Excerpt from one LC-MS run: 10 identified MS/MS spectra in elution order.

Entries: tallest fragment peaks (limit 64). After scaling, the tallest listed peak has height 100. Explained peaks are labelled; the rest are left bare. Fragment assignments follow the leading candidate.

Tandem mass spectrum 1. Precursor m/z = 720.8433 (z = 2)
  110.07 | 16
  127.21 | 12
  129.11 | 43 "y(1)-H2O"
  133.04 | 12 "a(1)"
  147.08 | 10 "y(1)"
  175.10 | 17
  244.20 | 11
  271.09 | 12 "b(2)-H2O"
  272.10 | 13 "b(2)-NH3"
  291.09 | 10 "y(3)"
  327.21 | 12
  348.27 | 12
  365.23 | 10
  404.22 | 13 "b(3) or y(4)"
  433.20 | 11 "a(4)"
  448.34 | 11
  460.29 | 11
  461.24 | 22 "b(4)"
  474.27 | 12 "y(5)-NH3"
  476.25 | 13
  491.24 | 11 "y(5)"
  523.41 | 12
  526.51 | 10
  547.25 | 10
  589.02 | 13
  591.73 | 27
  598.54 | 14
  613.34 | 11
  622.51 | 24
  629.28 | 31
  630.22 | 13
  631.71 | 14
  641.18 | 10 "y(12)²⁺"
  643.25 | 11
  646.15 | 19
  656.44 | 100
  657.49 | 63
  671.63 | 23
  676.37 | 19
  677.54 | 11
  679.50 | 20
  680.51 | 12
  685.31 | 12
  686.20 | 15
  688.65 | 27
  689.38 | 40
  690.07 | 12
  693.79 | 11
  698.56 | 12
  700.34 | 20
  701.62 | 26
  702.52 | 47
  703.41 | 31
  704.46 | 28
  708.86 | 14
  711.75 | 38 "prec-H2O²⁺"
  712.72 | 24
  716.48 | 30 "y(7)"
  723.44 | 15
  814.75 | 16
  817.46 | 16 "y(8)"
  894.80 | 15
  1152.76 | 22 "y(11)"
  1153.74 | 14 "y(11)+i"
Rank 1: C(cam)KDGYTPQSIGSK [99%]
Precursor mass error: +0.4 ppm; Source protein: Micronemal protein 8 (MIC8, Q9BIM7); Location: 563-575

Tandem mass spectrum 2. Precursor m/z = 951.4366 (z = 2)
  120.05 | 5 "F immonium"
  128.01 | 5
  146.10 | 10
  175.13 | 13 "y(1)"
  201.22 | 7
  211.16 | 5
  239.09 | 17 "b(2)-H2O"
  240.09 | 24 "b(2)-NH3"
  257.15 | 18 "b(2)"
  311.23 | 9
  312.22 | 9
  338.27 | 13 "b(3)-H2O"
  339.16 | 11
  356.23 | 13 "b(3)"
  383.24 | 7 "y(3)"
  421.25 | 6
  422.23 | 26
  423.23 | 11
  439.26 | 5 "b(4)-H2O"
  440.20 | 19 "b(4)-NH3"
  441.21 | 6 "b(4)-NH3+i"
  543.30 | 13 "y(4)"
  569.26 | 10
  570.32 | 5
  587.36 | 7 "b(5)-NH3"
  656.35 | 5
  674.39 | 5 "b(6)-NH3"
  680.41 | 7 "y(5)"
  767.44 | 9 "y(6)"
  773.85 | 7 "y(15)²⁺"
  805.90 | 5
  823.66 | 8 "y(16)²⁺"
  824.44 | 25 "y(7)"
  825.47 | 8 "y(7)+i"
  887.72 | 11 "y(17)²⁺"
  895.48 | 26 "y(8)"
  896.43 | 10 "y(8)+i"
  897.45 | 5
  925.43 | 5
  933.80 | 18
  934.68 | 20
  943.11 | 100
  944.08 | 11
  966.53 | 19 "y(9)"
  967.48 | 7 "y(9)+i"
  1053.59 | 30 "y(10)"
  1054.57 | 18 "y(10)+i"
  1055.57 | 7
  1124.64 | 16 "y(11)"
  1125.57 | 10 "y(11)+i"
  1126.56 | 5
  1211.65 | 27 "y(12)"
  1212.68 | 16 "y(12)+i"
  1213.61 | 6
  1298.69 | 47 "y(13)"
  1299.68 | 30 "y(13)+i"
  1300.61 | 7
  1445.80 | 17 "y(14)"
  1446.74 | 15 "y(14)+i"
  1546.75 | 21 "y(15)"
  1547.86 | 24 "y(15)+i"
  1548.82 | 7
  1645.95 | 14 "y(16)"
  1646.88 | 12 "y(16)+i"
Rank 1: QQVTFSSASAAGSHC(cam)AHR [99%]
Precursor mass error: -0.6 ppm; Source protein: NADPH--hemoprotein reductase (TGME49_219630, S8G8K4); Location: 440-457

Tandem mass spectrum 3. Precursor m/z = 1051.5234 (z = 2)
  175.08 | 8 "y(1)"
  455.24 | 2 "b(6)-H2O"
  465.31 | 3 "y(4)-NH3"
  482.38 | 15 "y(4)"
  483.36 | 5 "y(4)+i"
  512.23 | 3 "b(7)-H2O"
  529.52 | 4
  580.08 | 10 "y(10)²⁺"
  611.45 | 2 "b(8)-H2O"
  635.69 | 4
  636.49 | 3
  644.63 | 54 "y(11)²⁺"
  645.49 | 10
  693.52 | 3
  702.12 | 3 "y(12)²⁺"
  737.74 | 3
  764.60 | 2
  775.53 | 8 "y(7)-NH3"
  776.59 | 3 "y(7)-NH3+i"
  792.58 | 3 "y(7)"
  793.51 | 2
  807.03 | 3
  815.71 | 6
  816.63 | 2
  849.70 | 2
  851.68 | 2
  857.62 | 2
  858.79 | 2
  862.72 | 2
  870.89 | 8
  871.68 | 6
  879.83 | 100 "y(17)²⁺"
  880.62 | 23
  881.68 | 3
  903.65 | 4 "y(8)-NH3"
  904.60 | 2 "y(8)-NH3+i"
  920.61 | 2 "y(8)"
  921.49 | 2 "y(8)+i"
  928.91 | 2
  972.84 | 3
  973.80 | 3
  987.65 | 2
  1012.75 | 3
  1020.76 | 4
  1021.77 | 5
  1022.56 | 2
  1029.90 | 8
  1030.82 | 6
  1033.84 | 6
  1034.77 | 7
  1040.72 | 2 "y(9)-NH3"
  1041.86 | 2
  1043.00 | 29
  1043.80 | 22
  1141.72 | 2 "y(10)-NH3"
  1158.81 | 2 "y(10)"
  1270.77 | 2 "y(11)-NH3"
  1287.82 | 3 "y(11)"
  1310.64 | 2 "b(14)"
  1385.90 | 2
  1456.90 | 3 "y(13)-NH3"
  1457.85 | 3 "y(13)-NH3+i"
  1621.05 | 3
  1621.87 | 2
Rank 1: GTADGAGVADETHQGPRPPLR [99%]
Precursor mass error: +1.0 ppm

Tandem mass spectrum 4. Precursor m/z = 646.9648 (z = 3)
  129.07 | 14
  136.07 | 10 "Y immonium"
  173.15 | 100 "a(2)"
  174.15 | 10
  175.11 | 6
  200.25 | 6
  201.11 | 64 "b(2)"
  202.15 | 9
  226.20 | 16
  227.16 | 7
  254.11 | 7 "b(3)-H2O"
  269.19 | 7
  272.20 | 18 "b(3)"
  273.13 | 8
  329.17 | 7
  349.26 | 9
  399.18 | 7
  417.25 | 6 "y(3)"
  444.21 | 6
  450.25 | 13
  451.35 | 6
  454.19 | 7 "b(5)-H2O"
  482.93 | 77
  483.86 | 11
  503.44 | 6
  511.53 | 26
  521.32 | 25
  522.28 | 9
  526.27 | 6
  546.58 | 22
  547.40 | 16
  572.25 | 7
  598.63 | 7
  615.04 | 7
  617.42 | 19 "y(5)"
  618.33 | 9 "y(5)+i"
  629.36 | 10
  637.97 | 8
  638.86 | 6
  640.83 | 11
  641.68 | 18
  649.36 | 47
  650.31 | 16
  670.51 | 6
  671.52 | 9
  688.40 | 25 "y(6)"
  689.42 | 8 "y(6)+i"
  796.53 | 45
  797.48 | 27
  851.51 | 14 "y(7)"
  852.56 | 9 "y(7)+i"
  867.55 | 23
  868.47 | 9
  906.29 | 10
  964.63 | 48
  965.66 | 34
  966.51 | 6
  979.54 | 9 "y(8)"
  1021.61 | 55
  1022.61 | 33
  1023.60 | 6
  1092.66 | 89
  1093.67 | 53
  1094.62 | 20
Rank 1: EAAEAAGSTTAQYAAEQNR [99%]
Precursor mass error: +0.5 ppm; Source protein: pyruvate kinase (PYKII, A0A125YUJ7); Location: 580-598

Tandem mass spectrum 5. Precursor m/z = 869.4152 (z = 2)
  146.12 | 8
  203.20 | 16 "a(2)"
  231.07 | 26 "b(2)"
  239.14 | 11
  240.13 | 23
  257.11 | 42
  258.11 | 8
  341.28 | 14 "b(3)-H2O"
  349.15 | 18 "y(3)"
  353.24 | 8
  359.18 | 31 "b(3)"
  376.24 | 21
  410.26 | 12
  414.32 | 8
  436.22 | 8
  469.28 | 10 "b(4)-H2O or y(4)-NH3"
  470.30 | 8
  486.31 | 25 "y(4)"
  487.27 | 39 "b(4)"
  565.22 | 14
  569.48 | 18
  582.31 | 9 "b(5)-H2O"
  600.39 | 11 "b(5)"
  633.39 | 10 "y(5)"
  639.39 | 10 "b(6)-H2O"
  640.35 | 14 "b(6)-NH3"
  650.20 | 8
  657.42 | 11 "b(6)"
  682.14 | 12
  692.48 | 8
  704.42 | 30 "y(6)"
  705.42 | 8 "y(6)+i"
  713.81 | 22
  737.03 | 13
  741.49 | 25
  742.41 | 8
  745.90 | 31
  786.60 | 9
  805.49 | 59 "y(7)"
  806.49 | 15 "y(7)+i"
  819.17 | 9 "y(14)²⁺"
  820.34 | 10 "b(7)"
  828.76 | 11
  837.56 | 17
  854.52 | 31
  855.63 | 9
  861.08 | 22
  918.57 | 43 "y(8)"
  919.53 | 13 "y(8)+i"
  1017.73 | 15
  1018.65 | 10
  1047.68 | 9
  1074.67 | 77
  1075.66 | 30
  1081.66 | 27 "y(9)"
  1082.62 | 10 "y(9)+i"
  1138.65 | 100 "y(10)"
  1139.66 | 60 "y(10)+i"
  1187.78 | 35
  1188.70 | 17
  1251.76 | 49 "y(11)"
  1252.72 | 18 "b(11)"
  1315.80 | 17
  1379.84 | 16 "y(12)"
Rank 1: TEQQLGYLTAM(ox)HSSR [99%]
Precursor mass error: +0.4 ppm; Source protein: Rhoptry metalloprotease toxolysin TLN1 (TLN1, S8G9G0); Location: 1474-1488

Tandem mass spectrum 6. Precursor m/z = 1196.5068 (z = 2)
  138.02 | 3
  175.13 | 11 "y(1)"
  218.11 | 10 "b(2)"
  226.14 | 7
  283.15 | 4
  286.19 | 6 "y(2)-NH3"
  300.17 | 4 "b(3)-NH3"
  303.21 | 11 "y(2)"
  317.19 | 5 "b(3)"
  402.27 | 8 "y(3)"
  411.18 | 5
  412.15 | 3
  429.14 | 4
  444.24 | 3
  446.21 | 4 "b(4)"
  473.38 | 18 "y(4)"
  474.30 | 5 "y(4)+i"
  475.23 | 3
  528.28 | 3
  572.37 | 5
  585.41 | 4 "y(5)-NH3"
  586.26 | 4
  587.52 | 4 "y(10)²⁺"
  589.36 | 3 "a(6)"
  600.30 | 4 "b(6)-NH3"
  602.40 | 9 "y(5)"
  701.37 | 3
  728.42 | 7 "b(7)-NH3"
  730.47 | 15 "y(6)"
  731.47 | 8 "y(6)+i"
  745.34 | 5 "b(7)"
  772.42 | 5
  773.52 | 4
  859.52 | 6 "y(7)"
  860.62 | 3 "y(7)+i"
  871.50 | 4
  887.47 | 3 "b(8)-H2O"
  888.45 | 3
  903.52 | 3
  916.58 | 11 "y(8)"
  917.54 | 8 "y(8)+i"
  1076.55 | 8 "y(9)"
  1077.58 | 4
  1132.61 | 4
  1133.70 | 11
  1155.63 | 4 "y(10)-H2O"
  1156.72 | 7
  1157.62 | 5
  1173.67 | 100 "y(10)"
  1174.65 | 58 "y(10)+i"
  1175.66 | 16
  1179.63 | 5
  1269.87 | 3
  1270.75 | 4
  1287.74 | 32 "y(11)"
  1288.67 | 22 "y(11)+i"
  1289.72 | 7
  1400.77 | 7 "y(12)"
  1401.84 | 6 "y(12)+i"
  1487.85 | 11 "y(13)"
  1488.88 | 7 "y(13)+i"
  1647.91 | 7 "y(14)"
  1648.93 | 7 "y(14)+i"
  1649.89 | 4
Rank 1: GC(cam)VEGNQC(cam)SLNPC(cam)GEQEAVQR [99%]
Precursor mass error: -0.5 ppm; Source protein: Micronemal protein 8 (MIC8, Q9BIM7); Location: 484-504

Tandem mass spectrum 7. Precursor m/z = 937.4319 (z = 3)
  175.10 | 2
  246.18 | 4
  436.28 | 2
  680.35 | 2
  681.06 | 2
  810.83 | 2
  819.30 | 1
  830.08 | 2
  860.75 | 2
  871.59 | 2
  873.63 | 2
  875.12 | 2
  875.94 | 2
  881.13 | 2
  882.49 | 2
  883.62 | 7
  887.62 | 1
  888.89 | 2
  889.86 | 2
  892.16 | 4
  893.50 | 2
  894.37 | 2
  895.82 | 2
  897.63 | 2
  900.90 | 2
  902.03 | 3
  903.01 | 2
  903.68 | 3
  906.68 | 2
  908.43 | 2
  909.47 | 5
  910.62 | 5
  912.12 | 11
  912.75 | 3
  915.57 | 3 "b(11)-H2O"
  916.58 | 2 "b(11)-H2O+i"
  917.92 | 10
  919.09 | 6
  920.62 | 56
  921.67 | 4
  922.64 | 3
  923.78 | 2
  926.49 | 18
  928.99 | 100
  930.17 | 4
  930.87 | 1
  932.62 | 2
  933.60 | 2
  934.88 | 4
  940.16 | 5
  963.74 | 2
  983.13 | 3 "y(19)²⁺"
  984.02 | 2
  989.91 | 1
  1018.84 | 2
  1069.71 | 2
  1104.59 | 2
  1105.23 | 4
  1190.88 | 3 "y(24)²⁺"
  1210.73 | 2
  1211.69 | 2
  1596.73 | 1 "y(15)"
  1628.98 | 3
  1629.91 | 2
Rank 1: SGASQTAATASPALADEASSGGENKDFNR [90%]
Precursor mass error: -0.4 ppm; Source protein: Glyoxalase family protein (TGME49_240430, S8FAL5); Location: 718-746

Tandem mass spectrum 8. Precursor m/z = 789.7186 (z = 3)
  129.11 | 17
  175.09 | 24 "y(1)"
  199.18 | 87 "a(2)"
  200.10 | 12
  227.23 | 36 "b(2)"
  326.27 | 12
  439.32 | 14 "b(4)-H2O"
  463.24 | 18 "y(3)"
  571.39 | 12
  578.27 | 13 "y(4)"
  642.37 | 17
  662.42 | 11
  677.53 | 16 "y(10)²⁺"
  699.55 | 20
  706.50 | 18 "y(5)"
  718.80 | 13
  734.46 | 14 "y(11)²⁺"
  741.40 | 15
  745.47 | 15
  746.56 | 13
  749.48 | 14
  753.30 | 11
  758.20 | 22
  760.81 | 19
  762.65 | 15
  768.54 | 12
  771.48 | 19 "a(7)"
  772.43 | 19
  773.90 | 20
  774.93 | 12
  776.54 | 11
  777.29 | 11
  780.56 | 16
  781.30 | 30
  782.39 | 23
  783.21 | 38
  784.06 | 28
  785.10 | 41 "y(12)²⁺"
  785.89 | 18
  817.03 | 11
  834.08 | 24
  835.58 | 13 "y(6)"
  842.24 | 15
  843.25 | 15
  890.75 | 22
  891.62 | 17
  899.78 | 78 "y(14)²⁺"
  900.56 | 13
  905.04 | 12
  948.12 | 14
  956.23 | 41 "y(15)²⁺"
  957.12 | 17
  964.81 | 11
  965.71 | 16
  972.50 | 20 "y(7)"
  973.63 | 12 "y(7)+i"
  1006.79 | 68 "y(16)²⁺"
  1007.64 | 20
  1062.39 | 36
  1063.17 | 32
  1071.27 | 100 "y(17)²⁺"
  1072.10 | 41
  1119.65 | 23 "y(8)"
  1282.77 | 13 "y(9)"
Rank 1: LIETLNDTNAYFHEKDC(cam)KR [99%]
Precursor mass error: +0.6 ppm; Source protein: Alpha-1,4 glucan phosphorylase (TGME49_310670, S8EYF4); Location: 106-124

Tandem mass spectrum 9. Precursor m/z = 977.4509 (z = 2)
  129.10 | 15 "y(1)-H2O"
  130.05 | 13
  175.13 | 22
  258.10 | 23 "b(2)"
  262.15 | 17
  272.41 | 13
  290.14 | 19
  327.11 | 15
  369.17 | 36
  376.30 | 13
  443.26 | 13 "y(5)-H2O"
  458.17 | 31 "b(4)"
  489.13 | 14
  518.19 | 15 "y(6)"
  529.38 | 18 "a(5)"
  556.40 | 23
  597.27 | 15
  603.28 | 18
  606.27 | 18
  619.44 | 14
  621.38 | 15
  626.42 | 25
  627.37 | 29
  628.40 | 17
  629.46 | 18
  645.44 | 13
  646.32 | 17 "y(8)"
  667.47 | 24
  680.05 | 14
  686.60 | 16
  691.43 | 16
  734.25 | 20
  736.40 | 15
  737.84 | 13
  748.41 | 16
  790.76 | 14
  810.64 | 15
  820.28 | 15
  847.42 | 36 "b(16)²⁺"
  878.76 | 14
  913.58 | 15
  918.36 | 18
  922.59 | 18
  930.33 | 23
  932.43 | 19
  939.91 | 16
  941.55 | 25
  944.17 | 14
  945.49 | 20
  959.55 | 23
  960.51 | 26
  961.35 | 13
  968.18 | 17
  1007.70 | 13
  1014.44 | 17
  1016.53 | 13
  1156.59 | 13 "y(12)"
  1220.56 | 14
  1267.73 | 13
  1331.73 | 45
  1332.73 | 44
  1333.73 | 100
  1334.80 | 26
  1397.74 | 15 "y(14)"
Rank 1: AWAEVLQEDEHGAGEAGGK [90%]
Precursor mass error: +0.4 ppm; Source protein: Na+/H+ exchanger NHE1 (TGME49_259200, S8F167); Location: 1919-1937

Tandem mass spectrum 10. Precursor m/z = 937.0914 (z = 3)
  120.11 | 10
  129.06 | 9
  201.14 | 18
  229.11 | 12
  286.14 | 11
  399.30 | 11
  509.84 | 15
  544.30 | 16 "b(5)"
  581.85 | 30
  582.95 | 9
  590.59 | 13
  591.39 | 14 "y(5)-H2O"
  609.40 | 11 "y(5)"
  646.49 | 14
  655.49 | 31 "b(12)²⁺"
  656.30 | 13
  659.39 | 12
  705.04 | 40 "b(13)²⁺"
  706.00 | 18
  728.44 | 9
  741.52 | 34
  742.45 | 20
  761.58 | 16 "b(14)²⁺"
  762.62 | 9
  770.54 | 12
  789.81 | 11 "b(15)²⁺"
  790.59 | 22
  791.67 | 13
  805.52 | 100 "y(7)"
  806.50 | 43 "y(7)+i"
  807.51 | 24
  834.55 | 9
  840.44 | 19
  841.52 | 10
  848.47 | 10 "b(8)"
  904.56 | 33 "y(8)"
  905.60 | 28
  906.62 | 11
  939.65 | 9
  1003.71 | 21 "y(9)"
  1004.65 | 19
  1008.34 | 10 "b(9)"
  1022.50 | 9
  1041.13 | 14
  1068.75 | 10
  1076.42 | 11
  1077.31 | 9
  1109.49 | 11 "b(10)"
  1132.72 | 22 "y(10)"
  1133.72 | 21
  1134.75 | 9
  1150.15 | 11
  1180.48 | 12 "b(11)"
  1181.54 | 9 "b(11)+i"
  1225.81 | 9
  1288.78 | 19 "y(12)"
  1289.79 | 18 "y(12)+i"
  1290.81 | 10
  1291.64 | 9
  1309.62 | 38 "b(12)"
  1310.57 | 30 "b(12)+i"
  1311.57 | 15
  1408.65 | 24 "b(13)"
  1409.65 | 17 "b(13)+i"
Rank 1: SPEDDSGC(cam)C(cam)TAEVLGVEVVPVSM(ox)LDK [98%]
Precursor mass error: +0.7 ppm; Source protein: ATP synthase, putative (TGME49_226000, A0A125YRE3); Location: 117-142

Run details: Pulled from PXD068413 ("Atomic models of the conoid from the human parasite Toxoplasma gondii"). The sample was obtained from Toxoplasma gondii. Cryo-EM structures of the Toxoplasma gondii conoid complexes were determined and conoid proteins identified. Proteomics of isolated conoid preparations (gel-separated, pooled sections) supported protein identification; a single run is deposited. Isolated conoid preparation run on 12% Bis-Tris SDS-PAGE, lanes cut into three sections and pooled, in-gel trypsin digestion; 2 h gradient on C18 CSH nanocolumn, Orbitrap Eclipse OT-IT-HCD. Cleaved with trypsin. Spectra from Orbitrap Eclipse. Expect fragment mass errors of up to 0.5 m/z.